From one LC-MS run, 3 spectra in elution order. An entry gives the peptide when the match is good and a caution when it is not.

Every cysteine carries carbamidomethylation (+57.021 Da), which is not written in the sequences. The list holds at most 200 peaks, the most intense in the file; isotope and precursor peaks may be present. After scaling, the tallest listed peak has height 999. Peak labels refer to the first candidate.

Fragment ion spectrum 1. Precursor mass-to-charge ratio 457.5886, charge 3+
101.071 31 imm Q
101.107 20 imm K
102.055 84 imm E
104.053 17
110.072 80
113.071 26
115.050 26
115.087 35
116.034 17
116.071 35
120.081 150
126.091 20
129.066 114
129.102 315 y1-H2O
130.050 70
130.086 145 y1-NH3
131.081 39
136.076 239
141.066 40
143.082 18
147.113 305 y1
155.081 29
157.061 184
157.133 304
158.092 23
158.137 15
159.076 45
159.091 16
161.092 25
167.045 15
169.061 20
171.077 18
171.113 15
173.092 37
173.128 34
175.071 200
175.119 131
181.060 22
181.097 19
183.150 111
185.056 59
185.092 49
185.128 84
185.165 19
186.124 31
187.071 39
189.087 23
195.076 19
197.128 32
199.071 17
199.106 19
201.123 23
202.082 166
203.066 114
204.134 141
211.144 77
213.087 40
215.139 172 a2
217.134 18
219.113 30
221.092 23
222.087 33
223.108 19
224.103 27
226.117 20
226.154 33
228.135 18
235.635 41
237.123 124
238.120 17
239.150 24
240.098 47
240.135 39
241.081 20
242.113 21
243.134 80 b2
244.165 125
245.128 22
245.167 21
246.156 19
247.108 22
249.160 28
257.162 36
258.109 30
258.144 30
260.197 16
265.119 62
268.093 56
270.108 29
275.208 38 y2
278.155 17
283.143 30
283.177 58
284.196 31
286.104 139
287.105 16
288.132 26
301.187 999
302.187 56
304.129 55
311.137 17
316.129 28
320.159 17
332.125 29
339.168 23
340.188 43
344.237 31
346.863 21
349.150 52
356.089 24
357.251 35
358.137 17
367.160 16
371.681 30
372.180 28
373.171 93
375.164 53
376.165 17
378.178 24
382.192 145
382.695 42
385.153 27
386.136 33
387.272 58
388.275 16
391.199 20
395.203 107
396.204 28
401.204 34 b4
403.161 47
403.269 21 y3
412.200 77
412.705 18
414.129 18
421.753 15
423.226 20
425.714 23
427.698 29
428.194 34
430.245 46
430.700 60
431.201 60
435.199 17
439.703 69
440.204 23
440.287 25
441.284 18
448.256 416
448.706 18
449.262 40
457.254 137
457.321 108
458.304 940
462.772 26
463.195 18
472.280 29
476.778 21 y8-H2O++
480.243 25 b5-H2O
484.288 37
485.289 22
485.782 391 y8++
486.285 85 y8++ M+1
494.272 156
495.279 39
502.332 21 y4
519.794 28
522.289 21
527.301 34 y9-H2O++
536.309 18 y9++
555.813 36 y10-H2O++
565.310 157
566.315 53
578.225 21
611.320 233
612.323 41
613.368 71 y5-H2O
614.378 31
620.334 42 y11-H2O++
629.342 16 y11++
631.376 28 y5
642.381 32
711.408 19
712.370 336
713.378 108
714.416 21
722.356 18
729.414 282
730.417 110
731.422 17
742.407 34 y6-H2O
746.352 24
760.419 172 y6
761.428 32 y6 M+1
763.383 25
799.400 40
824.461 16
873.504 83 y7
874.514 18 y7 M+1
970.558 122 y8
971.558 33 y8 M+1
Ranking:
- IEGTPLET[Formyl]VQKK - 0.85

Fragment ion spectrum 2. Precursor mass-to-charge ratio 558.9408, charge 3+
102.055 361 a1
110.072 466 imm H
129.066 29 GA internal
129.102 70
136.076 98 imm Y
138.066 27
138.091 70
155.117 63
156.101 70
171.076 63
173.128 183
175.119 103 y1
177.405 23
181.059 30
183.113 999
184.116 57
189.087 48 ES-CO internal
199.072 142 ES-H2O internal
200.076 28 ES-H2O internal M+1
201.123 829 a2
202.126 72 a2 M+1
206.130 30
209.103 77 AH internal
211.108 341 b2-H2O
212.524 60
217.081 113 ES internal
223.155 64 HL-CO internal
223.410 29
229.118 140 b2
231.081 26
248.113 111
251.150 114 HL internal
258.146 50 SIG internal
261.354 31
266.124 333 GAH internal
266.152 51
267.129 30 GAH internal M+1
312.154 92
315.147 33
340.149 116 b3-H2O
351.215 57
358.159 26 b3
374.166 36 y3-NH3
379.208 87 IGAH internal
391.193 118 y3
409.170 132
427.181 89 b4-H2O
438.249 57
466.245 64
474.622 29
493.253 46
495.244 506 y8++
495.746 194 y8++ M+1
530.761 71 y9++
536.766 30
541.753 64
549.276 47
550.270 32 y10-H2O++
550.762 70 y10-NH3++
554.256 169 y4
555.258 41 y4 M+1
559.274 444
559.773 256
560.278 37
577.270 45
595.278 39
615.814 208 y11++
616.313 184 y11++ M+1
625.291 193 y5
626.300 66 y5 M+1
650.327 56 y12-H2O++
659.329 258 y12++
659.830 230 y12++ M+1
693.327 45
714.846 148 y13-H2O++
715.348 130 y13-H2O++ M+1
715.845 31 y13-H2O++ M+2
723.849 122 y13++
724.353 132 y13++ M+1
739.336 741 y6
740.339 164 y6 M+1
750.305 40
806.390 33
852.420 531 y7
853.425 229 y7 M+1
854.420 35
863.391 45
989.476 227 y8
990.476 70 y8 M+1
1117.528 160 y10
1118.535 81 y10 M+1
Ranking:
- EVESIGAHLNAYS[Formyl]TR - 0.55
- EVESIGAHLNAYST[Formyl]R - 0.35
The doubt is over which residue is modified.

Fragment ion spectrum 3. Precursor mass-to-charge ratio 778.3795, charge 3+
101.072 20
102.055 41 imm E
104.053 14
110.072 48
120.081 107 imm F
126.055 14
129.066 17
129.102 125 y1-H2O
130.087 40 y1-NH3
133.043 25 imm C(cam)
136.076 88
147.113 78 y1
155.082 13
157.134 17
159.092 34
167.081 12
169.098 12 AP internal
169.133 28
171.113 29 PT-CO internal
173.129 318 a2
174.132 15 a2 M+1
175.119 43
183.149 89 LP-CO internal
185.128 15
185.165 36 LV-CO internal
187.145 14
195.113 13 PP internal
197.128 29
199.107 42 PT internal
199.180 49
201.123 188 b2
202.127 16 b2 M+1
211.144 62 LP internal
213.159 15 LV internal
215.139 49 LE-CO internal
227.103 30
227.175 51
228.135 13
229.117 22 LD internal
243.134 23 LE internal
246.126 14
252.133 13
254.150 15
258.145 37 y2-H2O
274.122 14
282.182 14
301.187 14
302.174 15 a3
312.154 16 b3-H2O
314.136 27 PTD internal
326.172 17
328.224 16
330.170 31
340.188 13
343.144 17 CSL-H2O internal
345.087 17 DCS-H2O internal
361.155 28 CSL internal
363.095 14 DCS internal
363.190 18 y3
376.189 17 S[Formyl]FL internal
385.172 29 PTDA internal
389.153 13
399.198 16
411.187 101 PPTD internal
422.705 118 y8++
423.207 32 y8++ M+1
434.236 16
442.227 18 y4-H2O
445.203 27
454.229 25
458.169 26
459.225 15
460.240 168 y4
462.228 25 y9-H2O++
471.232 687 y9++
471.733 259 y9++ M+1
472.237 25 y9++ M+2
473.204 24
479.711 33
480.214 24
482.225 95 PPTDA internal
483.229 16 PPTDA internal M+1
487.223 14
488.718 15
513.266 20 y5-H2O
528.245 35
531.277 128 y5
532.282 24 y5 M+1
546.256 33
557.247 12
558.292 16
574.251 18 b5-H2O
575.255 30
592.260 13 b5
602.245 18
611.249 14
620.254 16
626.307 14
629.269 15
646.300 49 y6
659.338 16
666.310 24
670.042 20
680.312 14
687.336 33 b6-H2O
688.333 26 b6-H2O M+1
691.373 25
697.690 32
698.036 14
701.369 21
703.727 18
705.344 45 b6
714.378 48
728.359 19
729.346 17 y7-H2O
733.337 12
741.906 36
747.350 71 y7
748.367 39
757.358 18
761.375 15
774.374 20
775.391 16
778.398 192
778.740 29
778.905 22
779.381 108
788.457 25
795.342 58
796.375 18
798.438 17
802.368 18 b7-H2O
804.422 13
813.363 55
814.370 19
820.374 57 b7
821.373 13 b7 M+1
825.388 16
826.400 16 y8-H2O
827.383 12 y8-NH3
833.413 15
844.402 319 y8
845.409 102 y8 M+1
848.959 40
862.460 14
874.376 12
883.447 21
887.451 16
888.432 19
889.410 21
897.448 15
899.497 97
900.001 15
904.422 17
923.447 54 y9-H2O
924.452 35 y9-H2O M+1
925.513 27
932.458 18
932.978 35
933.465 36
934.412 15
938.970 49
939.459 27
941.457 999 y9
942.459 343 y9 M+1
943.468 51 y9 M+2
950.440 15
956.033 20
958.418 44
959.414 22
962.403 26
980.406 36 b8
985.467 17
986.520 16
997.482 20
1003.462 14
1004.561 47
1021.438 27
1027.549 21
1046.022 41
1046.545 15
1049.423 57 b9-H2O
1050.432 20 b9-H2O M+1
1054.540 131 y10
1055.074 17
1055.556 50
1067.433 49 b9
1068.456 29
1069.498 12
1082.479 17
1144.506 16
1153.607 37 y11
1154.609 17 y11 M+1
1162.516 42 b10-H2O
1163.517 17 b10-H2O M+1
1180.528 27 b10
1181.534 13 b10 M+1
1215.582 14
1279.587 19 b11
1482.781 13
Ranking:
- SLES[Formyl]FLDCSLVLPPTDAPSEK - 0.65

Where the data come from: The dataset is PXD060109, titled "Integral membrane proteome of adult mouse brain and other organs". The specimen is from Mus musculus. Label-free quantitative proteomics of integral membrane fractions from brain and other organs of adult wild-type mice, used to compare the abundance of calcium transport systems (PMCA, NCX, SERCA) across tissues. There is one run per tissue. Recorded for this sample: genotype: wild type; material: heart; extract: integral membrane fraction (carbonate-extracted); time: adult. Proteolysis: trypsin.